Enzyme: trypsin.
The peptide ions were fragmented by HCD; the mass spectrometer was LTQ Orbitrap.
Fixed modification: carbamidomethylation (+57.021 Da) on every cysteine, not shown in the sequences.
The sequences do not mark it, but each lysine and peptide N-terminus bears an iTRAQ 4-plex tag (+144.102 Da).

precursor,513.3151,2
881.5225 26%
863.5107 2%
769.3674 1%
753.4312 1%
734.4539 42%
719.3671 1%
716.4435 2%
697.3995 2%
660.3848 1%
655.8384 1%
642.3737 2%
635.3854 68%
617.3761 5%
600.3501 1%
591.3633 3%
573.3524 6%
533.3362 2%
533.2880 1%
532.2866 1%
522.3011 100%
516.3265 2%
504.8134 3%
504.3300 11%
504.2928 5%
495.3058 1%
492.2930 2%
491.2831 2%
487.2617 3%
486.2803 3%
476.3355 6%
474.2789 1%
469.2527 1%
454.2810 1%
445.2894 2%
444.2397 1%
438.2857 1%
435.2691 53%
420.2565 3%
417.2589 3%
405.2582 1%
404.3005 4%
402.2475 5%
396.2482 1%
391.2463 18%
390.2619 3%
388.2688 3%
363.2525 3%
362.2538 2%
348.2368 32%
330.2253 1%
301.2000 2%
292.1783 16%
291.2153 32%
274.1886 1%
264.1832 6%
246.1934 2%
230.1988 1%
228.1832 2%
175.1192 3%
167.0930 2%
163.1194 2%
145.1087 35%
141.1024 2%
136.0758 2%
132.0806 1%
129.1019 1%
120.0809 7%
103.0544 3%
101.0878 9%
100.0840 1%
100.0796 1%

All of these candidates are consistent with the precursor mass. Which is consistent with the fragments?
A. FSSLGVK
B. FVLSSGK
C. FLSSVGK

Candidate B: FVLSSGK.

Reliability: 99%
Marked peaks: {"291.2153": "y1", "348.2368": "y2", "435.2691": "y3", "522.3011": "y4", "635.3854": "y5", "734.4539": "y6", "292.1783": "b1", "391.2463": "b2", "504.3300": "b3", "591.3633": "b4", "274.1886": "y1-17", "330.2253": "y2-18", "417.2589": "y3-18", "504.2928": "y4-18", "617.3761": "y5-18", "716.4435": "y6-18", "573.3524": "b4-18", "660.3848": "b5-18", "264.1832": "a1", "363.2525": "a2", "476.3355": "a3", "120.0809": "immonium F", "145.1087": "intact tag"}